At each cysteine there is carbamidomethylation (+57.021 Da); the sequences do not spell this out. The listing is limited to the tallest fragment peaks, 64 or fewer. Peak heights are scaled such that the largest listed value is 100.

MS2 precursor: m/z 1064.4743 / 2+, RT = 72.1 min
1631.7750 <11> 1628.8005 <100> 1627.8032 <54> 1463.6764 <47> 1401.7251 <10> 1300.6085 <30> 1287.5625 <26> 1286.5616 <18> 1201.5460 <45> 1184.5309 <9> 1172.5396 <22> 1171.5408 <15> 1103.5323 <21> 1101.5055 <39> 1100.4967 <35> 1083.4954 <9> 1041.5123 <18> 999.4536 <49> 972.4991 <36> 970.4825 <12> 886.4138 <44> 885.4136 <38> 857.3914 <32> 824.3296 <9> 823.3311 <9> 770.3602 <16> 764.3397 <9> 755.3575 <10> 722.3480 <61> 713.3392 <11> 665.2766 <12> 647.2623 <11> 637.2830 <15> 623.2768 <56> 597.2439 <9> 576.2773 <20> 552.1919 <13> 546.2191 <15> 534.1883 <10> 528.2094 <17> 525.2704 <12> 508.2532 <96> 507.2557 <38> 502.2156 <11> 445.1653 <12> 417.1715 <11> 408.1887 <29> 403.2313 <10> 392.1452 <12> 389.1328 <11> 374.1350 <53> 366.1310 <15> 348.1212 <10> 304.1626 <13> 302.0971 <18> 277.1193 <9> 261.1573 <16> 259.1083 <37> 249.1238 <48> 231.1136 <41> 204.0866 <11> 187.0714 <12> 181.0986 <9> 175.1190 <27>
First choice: YSDEGIYVCAISGHWENK
Confidence in the match: 99%
Elemental formula: C94H134N24O31S
Theoretical neutral mass: 2126.9368 Da
Precursor neutral mass: 2126.934 Da
Stretches of unproven order: Y1-D3, E4-G5, W15-E16, N17-K18
Fragment ions: 261.16 = y2, 302.10 = internal DEG, 348.12 = b3-H2O, 366.13 = b3, 389.13 = internal SDEG, 534.19 = b5-H2O, 552.19 = b5, 576.28 = y4, 637.28 = a6, 647.26 = b6-H2O, 665.28 = b6, 713.34 = y5, 770.36 = y6, 857.39 = y7, 970.48 = y8, 1041.51 = y9, 1184.53 = y10-NH3, 1201.55 = y10, 1300.61 = y11, 1463.68 = y12

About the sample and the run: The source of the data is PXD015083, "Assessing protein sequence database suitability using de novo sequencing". Recorded for this sample: organism: Leucoraja erinacea (little skate); material: ampullae of Lorenzini hydrogel; extract: tryptic digest, MCX solid phase extraction. Digestion: trypsin. Method used for fragmentation: HCD.